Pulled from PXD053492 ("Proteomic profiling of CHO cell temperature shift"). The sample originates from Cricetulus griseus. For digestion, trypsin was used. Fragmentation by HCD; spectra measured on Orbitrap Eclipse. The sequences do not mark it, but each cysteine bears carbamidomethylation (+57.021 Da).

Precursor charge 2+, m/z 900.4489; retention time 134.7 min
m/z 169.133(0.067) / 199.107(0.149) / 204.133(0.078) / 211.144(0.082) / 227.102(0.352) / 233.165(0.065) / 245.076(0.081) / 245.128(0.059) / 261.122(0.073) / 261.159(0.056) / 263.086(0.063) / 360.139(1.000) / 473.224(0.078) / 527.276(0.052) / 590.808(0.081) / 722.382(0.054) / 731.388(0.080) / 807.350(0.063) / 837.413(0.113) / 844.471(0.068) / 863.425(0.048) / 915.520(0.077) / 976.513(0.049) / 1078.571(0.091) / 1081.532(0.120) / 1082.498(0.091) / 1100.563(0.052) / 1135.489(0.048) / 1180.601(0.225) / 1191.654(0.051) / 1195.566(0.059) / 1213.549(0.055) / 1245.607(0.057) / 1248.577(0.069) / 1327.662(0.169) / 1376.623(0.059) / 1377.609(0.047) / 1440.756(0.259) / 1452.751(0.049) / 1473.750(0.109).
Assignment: LFGFKEDPFVFIPED
Conf.: very strong
Mods: none
Monoisotopic mass: 1798.8818 Da
Precursor mass error: +0.8 ppm
Intensity explained: 67%
Bonds covered: 8 of 14
Measured neutral mass: 1798.883 Da
Specificity: one end was not made by the enzyme
Order not shown by the fragments: L1-F2, G3-E6, P8-F9, E14-D15
Identified fragments: 263.09 [y_2], 360.14 [y_3], 473.22 [y_4], 261.16 [b_2], 722.38 [b_6], 837.41 [b_7], 1081.53 [b_9], 1180.60 [b_10], 590.81 [b_10++], 1327.66 [b_11], 1440.76 [b_12], 245.08 [y_2-H2O], 233.17 [a_2], 199.11 [internal PE-CO], 211.14 [internal IP], 227.10 [internal PE], 245.13 [internal PF]